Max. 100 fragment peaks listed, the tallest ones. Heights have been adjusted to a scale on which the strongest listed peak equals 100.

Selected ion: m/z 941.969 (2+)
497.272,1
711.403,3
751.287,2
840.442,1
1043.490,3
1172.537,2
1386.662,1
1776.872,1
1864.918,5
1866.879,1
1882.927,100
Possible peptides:
1. GPQTLK(hib)ETSFNQAYGR (confidence 40%)
Observed mass: 1881.923 Da
Peaks accounted for:
parent+ 1882.927
b6+ 711.403
y9+ 1043.490
y10+ 1172.537
b7+ 840.442
b5+ 497.272
y11+ 1386.662

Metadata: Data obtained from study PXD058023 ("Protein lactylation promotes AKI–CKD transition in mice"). The specimen is from Mus musculus. The enzyme used for digestion was trypsin. MS instrument: timsTOF Pro. The peak lists were processed by MaxQuant, which moves fragments of known charge to their 1+ m/z.